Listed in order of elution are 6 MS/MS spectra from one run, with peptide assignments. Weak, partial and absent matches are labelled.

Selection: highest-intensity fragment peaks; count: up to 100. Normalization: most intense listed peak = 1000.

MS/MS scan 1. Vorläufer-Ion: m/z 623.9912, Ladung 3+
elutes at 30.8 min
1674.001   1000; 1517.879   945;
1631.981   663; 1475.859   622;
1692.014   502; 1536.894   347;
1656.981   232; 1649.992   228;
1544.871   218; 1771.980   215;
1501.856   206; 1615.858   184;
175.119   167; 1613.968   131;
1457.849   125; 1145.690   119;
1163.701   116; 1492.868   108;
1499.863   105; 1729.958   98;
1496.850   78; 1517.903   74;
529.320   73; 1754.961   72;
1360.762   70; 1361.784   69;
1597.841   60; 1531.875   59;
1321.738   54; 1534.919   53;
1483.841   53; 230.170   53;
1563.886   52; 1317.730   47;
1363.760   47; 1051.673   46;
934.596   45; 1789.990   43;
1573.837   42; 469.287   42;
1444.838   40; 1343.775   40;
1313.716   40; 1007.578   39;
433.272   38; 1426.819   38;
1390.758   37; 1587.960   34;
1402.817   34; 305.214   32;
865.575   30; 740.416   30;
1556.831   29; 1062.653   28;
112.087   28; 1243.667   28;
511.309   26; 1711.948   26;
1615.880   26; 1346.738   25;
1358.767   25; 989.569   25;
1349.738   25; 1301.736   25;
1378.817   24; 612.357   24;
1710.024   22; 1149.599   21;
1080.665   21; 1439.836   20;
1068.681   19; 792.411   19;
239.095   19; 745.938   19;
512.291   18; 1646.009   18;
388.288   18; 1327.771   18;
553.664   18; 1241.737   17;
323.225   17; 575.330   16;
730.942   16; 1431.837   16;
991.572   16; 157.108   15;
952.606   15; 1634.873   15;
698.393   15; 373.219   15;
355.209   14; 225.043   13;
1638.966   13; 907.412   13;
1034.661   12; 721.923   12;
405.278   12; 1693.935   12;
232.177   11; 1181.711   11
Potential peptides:
1. [TMTpro]-QK[TMTpro]S[Phospho]QT[Phospho]PTRR | 0.85
2. another sequence or form | 0.15
Theoretical neutral mass: 1868.9520 Da
Precursor error: -0.1 ppm
Share of listed intensity explained: 8%
Bonds covered: 4 of 8
Fragment matches:
175.119 y1
529.320 y4
433.272 b1
865.575 b2
157.108 y1-H2O
511.309 y4-H2O
512.291 y4-NH3
612.357 y5-H3PO4
740.416 y6-H3PO4
907.412 y7-H3PO4
934.596 b3-H3PO4
1062.653 b4-H3PO4
1243.667 b5-H3PO4
1597.841 b8-H3PO4
405.278 a1
112.087 imm(R-NH3)
305.214 intact tag

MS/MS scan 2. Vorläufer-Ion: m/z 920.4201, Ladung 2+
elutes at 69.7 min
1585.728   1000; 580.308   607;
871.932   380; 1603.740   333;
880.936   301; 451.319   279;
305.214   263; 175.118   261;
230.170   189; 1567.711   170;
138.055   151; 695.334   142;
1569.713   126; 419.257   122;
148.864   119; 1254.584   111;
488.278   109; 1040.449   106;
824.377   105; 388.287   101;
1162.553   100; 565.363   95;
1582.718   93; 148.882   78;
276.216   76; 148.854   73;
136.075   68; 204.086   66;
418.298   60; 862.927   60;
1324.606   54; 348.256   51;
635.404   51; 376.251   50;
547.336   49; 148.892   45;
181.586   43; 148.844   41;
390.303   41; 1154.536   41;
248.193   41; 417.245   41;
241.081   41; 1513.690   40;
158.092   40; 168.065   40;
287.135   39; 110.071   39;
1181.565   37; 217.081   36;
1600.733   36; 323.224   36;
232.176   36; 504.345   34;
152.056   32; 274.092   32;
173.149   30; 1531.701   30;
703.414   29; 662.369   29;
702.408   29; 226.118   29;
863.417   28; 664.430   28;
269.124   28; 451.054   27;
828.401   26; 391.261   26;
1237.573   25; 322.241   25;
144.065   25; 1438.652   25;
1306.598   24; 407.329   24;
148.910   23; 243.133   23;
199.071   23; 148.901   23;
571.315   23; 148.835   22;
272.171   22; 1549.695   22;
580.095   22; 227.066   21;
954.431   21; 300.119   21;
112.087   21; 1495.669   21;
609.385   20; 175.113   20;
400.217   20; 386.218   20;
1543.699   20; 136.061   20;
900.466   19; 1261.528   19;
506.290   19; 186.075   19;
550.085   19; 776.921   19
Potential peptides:
1. [TMTpro]-NS[Phospho]TLSEEDYIER | 0.85
2. [TMTpro]-NST[Phospho]LSEEDYIER | 0.15
Theoretical neutral mass: 1838.8260 Da
Precursor error: -0.2 ppm
Share of listed intensity explained: 28%
Bonds covered: 8 of 11
Fragment matches, assuming the first:
175.118 y1
417.245 y3
580.308 y4
695.334 y5
824.377 y6
1040.449 y8
1254.584 y10
419.257 b1
158.092 y1-NH3
287.135 y2-NH3
400.217 y3-NH3
488.278 b2-H3PO4
702.408 b4-H3PO4
1162.553 b8-H3PO4
391.261 a1
112.087 imm(R-NH3)
136.075 imm(Y)
305.214 intact tag

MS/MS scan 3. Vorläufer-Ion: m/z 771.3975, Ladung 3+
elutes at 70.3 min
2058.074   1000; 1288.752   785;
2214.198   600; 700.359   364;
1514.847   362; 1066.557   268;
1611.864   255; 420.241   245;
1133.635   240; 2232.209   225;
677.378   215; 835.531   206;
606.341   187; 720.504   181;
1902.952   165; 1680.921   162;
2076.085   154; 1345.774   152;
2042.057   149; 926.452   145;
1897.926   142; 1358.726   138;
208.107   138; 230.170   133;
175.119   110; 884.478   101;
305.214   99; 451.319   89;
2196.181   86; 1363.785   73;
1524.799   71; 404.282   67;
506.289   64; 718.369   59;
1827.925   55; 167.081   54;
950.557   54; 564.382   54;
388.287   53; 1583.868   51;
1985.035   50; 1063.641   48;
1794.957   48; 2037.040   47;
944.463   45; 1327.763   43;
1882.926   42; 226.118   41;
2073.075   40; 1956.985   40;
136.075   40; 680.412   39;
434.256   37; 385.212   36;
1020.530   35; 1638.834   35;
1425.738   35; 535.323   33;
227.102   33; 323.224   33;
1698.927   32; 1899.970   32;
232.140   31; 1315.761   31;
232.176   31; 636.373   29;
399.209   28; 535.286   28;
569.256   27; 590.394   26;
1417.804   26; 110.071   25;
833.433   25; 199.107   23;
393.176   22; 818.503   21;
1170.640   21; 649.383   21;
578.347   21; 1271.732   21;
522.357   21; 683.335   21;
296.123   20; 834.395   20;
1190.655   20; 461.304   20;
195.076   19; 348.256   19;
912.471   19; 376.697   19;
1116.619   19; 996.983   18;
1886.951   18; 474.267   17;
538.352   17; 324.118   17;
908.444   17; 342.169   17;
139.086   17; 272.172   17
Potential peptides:
1. [TMTpro]-DNPS[Phospho]PEPQLDDIK[TMTpro]R | 0.99
Theoretical neutral mass: 2311.1706 Da
Precursor error: +0.0 ppm
Share of listed intensity explained: 33%
Bonds covered: 9 of 13
Fragment matches:
175.119 y1
720.504 y3
835.531 y4
950.557 y5
1063.641 y6
1288.752 y8
1417.804 y9
1514.847 y10
420.241 b1
590.394 y2-NH3
818.503 y4-NH3
1271.732 y8-NH3
636.373 y8-NH3^2
1583.868 y11-H3PO4
1680.921 y12-H3PO4
1794.957 y13-H3PO4
700.359 b4-H3PO4
926.452 b6-H3PO4
506.289 a2
569.256 PQLDD internal
305.214 intact tag

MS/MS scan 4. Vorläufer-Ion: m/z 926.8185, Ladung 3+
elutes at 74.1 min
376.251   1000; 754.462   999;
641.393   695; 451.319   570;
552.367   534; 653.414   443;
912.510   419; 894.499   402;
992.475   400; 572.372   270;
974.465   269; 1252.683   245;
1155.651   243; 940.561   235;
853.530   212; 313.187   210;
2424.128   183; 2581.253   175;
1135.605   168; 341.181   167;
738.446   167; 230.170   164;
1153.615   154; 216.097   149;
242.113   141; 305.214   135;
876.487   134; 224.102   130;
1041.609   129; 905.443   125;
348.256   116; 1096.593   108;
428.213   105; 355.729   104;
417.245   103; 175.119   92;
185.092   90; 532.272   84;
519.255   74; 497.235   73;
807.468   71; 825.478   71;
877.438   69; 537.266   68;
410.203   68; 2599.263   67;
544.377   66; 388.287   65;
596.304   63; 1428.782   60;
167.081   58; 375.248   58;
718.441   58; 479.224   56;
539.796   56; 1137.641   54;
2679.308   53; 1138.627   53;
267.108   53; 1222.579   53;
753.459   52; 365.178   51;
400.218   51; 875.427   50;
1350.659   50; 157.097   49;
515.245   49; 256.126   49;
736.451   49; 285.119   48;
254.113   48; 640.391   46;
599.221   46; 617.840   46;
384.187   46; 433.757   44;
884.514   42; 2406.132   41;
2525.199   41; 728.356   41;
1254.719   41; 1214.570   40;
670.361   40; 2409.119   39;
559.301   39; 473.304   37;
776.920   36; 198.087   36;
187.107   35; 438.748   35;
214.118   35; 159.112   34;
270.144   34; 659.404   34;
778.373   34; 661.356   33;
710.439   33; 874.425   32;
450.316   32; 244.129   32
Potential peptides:
1. [TMTpro]-APVS[Phospho]PSSPSGVSSVNTSVTTTK[TMTpro] | 0.90
2. [TMTpro]-APVSPSS[Phospho]PSGVSSVNTSVTTTK[TMTpro] | 0.05
3. [TMTpro]-APVSPS[Phospho]SPSGVSSVNTSVTTTK[TMTpro] | 0.05
Theoretical neutral mass: 2777.4345 Da
Precursor error: -0.3 ppm
Share of listed intensity explained: 67%
Bonds covered: 13 of 21
Fragment matches, assuming the first:
451.319 y1
552.367 y2
653.414 y3
754.462 y4
853.530 y5
940.561 y6
1041.609 y7
1155.651 y8
1254.719 y9
1428.782 y11
376.251 b1
473.304 b2
572.372 b3
1350.659 b11
736.451 y4-H2O
1137.641 y8-H2O
1138.627 y8-NH3
641.393 b4-H3PO4
738.446 b5-H3PO4
825.478 b6-H3PO4
905.443 b6-H2O
912.510 b7-H3PO4
992.475 b7-H2O
1096.593 b9-H3PO4
1153.615 b10-H3PO4
1252.683 b11-H3PO4
348.256 a1
544.377 a3
157.097 GV internal
159.112 VS-CO internal
167.081 PS-H2O internal
185.092 PS internal
187.107 VS internal
198.087 NT-H2O internal
214.118 VN internal
216.097 NT internal
224.102 PSG-H2O internal
242.113 PSG internal
244.129 SGV internal
341.181 PSGV internal
428.213 PSGVS internal
515.245 PSGVSS internal
305.214 intact tag

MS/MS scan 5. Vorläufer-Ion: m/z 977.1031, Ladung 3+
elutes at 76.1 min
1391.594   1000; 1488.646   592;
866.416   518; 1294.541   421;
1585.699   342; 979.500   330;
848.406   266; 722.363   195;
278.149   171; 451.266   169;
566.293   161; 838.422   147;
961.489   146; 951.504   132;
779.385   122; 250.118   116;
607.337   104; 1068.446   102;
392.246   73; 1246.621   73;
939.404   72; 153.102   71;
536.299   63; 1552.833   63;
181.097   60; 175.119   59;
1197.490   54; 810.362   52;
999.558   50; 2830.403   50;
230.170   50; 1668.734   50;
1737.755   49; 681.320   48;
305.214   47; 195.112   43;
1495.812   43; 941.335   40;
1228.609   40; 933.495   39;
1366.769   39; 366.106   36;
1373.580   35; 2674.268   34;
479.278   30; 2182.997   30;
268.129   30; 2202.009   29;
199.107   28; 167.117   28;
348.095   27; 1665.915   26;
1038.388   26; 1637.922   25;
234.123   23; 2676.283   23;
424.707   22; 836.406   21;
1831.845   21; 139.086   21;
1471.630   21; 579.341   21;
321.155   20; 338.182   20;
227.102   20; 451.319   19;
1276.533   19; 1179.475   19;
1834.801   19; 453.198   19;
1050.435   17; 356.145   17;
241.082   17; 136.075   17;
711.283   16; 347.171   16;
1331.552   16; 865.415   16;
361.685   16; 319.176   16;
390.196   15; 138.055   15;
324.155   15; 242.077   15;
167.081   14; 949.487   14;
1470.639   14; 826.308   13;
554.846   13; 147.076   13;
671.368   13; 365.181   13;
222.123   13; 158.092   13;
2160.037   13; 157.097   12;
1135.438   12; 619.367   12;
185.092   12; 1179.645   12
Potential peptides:
1. [TMTpro]-SSGADGSLPST[Phospho]PPPPEEEEDDLYR | 0.80
2. [TMTpro]-SSGADGSLPS[Phospho]TPPPPEEEEDDLYR | 0.20
Fragment matches, assuming the first:
175.119 y1
338.182 y2
451.266 y3
566.293 y4
681.320 y5
810.362 y6
939.404 y7
1068.446 y8
1197.490 y9
1294.541 y10
1391.594 y11
1488.646 y12
1585.699 y13
392.246 b1
479.278 b2
536.299 b3
607.337 b4
722.363 b5
779.385 b6
866.416 b7
979.500 b8
158.092 y1-NH3
321.155 y2-NH3
1050.435 y8-H2O
1179.475 y9-H2O
1276.533 y10-H2O
1373.580 y11-H2O
1470.639 y12-H2O
1471.630 y12-NH3
1668.734 y14-H3PO4
848.406 b7-H2O
961.489 b8-H2O
1246.621 b11-H3PO4
579.341 a4
838.422 a7
951.504 a8
157.097 PS-CO internal
167.081 PS-H2O internal
167.117 PP-CO internal
185.092 PS internal
195.112 PP internal
199.107 PE-CO internal
227.102 PE internal
324.155 PPE internal
348.095 PST[Phospho]-H2O internal
356.145 PEE internal
366.106 PST[Phospho] internal
453.198 PPEE internal
711.283 PPEEEE internal
136.075 imm(Y)
305.214 intact tag

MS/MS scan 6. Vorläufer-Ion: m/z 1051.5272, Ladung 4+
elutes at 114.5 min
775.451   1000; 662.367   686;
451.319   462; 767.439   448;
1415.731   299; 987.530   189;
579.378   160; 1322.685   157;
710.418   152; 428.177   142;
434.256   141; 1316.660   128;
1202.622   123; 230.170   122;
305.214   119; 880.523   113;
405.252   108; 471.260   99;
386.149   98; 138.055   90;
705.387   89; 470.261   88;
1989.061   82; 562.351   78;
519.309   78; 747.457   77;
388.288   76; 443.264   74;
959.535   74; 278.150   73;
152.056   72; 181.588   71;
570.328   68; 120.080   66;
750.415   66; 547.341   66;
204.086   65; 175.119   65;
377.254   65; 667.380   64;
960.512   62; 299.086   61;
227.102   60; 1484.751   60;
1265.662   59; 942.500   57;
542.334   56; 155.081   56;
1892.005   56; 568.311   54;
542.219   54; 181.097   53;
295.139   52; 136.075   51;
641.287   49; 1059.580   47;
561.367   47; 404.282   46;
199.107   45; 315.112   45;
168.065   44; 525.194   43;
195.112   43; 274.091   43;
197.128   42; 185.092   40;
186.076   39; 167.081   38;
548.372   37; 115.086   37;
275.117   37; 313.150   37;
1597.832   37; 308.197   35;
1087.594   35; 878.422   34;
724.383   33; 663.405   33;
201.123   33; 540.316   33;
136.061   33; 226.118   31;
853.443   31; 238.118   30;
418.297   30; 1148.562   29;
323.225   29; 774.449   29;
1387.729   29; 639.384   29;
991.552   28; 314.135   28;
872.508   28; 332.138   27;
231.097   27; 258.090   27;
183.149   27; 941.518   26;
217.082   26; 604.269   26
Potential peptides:
1. [TMTpro]-ELDLPSQDNVSLTSTET[Phospho]PPPLYVGPC[Carbamidomethyl]QLGMQK[TMTpro] | 0.30
2. [TMTpro]-ELDLPSQDNVS[Phospho]LTSTETPPPLYVGPC[Carbamidomethyl]QLGMQK[TMTpro] | 0.25
3. [TMTpro]-ELDLPSQDNVSLTS[Phospho]TETPPPLYVGPC[Carbamidomethyl]QLGMQK[TMTpro] | 0.25
4. [TMTpro]-ELDLPSQDNVSLT[Phospho]STETPPPLYVGPC[Carbamidomethyl]QLGMQK[TMTpro] | 0.10
Fragment matches, assuming the first:
451.319 y1
579.378 y2
710.418 y3
767.439 y4
880.523 y5
1265.662 y8
1322.685 y9
1892.005 y14
1989.061 y15
434.256 b1
547.341 b2
662.367 b3
775.451 b4
872.508 b5
959.535 b6
1087.594 b7
1202.622 b8
1316.660 b9
1415.731 b10
561.367 y2-H2O
562.351 y2-NH3
750.415 y4-NH3
991.552 y6-NH3
941.518 b6-H2O
1484.751 b11-H2O
1597.832 b12-H2O
747.457 a4
1387.729 a10
155.081 GP internal
167.081 PS-H2O internal
185.092 PS internal
195.112 PP internal
201.123 SL internal
231.097 TE internal
258.090 PC[Carbamidomethyl] internal
295.139 PSQ-H2O internal
308.197 PPL internal
313.150 PSQ internal
315.112 GPC[Carbamidomethyl] internal
386.149 PC[Carbamidomethyl]Q internal
405.252 PPPL internal
428.177 PSQD internal
471.260 PPLY internal
542.219 PSQDN internal
568.311 PPPLY internal
570.328 PPLYV internal
641.287 PSQDNV internal
667.380 PPPLYV internal
136.075 imm(Y)
305.214 intact tag

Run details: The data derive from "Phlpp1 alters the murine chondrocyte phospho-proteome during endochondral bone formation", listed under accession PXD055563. Species sampled: Mus musculus. Sample conditions: material: chondrocytes; extract: phosphopeptide enriched (Fe-NTA); fraction: 11. The proteins were cleaved with trypsin. The instrument used was Orbitrap Fusion Lumos.